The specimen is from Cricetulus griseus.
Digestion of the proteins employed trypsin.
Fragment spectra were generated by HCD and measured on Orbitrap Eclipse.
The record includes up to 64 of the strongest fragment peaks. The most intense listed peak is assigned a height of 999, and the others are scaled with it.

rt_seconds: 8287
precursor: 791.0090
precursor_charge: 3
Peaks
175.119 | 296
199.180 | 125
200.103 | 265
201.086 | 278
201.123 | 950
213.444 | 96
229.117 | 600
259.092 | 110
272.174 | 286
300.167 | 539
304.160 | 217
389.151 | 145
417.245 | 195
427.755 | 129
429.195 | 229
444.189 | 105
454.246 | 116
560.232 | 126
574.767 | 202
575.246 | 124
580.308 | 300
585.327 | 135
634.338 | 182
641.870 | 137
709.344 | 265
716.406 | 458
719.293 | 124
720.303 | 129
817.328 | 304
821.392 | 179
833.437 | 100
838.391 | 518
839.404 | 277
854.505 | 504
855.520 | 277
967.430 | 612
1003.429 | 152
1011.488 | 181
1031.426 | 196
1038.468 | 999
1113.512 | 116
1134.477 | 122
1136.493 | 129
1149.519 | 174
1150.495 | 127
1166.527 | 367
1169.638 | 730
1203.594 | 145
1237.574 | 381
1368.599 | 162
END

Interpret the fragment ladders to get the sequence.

Precursor record: m/z 791.0090 | charge 3+ | neutral mass 2370.005 Da.

Here is the y series, read from the C-terminus and starting from water plus a proton (19.018):
y1 175.119: +156.101 = R
y2 304.160: +129.041 = E
y3 417.245: +113.085 = L/I
y4 580.308: +163.063 = Y
y5 709.344: +129.036 = E
y6 838.391: +129.047 = E
y7 967.430: +129.039 = E
y8 1038.468: +71.038 = A
y9 1166.527: +128.059 = Q
y10 1237.574: +71.047 = A
y11 1368.599: +131.025 = M
From the final y ion to the full peptide (MH+): 1002.41 = residues left unassigned

In the b series, reading runs from the N-terminus and begins at a proton (1.007):
b2 229.117: +228.110 = possibly D + L/I, or E + V, or M + P (order not shown)
b4 429.195: +200.078 = possibly A + E (order not shown)
b5 560.232: +131.037 = M
b7 817.328: +257.096 = possibly C(+57.02) + P, or E + Q (order not shown)

The complement of y 1368.599 lies 186.09 from b 817.328: W

These steps get as far as [gap 228.110][gap 200.078]M[gap 257.096]WMAQAEEEYLER, leaving the gaps open. I and L are not distinguished.

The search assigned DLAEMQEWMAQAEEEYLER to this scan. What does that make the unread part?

DL weighs 228.111, for the gap of 228.110.
AE weighs 200.080, for the gap of 200.078.
QE weighs 257.101, for the gap of 257.096.
The whole peptide comes to 2370.014 Da, against 2370.005 measured.

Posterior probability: 0.99
Ions assigned: y1 (175.119); y2 (304.160); y3 (417.245); y4 (580.308); y5 (709.344); y6 (838.391); y7 (967.430); y8 (1038.468); y9 (1166.527); y10 (1237.574); y11 (1368.599); b2 (229.117); b4 (429.195); b5 (560.232); b7 (817.328); b8 (1003.429); b9 (1134.477); y9-NH3 (1149.519); y9-H2O(2+) (574.767); y9-NH3(2+) (575.246); a2 (201.123); internal AQ (200.103); internal AE (201.086); internal EE (259.092)